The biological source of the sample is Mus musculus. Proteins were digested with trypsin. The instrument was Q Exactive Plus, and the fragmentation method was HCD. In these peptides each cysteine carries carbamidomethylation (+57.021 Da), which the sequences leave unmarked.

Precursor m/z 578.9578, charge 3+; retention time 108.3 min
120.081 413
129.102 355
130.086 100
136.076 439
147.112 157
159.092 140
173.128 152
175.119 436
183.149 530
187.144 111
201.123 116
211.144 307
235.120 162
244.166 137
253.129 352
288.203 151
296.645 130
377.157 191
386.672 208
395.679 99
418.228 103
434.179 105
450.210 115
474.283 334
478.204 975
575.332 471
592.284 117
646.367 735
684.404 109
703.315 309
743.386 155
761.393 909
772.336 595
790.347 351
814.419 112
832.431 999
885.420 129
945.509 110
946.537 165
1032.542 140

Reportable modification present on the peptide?
Yes. Modification(s): cyclisation to pyroglutamate on the N-terminus.

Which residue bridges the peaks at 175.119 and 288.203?
The two peaks differ by 113.084; this matches leucine or isoleucine (L/I), residue mass 113.084.

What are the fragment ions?
| m/z | ion |
|---|---|
| 159.09 | imm(W) |
| 173.13 | int. SL-CO |
| 175.12 | y1 |
| 201.12 | int. SL |
| 288.20 | y2 |
| 377.16 | b3 |
| 386.67 | b7-H2O(2+) |
| 395.68 | b7(2+) |
| 450.21 | a4 |
| 474.28 | y3 |
| 478.20 | b4 |
| 575.33 | y4 |
| 646.37 | y5 |
| 703.32 | b6 |
| 743.39 | y6-H2O |
| 761.39 | y6 |
| 772.34 | b7-H2O |
| 790.35 | b7 |
| 814.42 | y7-H2O |
| 832.43 | y7 |
| 885.42 | b8-H2O |
| 945.51 | y8 |
| 1032.54 | y9 |

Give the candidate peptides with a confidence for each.
[Gln->pyro-Glu]-QQHTPQSLADATWIR, very high, 99%

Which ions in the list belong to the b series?
b3, b4, b6 and b7.

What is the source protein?
Myosin phosphatase Rho-interacting protein (Mprip, Q5SWZ5), residues 1497 to 1511.

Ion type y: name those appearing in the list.
y1, y2, y3, y4, y5, y6, y7, y8 and y9.